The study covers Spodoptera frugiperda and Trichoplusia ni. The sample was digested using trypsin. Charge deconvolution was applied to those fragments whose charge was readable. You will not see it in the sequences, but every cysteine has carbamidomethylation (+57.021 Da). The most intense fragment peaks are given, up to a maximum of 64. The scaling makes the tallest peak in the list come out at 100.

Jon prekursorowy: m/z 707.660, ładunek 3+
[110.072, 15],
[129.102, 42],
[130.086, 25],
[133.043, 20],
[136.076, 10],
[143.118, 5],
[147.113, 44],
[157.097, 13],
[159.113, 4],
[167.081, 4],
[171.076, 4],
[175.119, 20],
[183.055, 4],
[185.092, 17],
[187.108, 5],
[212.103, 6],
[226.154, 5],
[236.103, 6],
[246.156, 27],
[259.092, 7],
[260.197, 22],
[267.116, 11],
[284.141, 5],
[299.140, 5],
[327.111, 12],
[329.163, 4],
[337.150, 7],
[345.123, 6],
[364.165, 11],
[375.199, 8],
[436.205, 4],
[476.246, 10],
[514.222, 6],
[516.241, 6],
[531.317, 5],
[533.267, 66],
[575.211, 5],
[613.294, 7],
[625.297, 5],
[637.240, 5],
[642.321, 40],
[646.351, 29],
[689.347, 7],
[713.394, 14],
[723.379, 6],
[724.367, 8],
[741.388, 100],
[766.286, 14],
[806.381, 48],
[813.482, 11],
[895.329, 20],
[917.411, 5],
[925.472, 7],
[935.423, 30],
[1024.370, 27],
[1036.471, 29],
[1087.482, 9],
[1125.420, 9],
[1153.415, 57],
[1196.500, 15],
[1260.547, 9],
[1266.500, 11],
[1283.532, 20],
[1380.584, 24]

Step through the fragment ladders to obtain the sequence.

The precursor is at m/z 707.660, its charge is 3+, and its neutral mass is 2119.958 Da.

The y series goes from the C-terminus, and its starting value is water plus a proton (19.018):
y1 175.119: +156.101 = R
y2 246.156: +71.037 = A
y3 375.199: +129.043 = E
y4 476.246: +101.047 = T
y5 533.267: +57.021 = G
y6 646.351: +113.084 = L/I
y7 806.381: +160.030 = C(+57.02)
y8 935.423: +129.042 = E
y9 1036.471: +101.048 = T
y10 1196.500: +160.029 = C(+57.02)
y11 1283.532: +87.032 = S
y12 1380.584: +97.052 = P
Spacing between the final y ion and MH+: 740.38 = a stretch of undetermined residues

Starting from a proton (1.007), the b series reads from the N-terminus:
b2 226.154: +225.147 = a gap consistent with K + P
b ion 642.321: +416.167 = a stretch of undetermined residues
b ion 741.388: +99.067 = V
b ion 925.472: +184.084 = a gap consistent with P + S

Sequence with mass gaps: [gap 225.147][gap 416.167]VPSCTECLGTEAR. Each L may be isoleucine.

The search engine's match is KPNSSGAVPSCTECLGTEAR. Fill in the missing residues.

The gap of 225.147 is KP, calculated 225.148.
The gap of 416.167 is NSSGA, calculated 416.166.
Peptide mass: 2119.963 Da (calculated).

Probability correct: 0.99
Labelled peaks: immonium C(cam) at 133.04 | PS-28 internal at 157.10 | PS-18 internal at 167.08 | y1 at 175.12 | PS internal at 185.09 | PN internal at 212.10 | b2 at 226.15 | y2 at 246.16 | PSC-18 internal at 327.11 | PSC internal at 345.12 | y3 at 375.20 | y4 at 476.25 | PNSSGA internal at 514.22 | y5-17 at 516.24 | y5 at 533.27 | PSCTE internal at 575.21 | b7-17 at 625.30 | b7 at 642.32 | y6 at 646.35 | a8 at 713.39 | b8-18 at 723.38 | b8-17 at 724.37 | b8 at 741.39 | y7 at 806.38 | y8-18 at 917.41 | b10 at 925.47 | y8 at 935.42 | y9 at 1036.47 | y10 at 1196.50 | y11-17 at 1266.50 | y11 at 1283.53 | y12 at 1380.58